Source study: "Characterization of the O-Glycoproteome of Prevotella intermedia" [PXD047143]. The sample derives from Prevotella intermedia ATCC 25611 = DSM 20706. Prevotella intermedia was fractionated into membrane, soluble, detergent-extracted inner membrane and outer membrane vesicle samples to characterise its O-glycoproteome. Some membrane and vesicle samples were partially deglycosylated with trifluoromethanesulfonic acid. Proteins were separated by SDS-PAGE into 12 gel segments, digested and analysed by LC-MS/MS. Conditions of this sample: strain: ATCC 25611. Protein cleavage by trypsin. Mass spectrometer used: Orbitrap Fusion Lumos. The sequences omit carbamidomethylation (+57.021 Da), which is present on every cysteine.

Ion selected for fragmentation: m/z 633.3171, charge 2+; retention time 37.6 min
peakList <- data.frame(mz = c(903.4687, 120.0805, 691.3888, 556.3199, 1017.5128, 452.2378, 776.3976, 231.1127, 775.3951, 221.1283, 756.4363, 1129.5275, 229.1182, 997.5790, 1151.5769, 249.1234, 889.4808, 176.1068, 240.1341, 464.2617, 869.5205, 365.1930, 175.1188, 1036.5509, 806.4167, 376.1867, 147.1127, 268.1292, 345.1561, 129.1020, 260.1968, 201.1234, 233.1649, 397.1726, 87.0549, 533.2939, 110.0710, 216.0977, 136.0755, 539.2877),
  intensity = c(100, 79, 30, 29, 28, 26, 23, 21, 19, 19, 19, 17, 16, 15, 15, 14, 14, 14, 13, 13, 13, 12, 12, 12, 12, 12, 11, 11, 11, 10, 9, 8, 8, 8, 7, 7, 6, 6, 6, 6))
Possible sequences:
1. FTNPDNLVW(+3.99)R	90%
Formula: C57H84N16O17; Calculated monoisotopic mass: 1264.6200 Da; Precursor error: -0.3 ppm; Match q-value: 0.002; Precursor neutral mass: 1264.620 Da; Order not shown by the fragments: F1-T2, N6-L7
Annotation: 87.0549 -> immonium N | 120.0805 -> immonium F | 175.1188 -> y1 | 216.0977 -> int TN | 221.1283 -> a2 | 231.1127 -> b2-18 | 249.1234 -> b2 | 345.1561 -> b3-18 | 365.1930 -> y2 | 452.2378 -> y7^2+ | 464.2617 -> y3 | 691.3888 -> y5 | 806.4167 -> y6 | 903.4687 -> y7 | 1017.5128 -> y8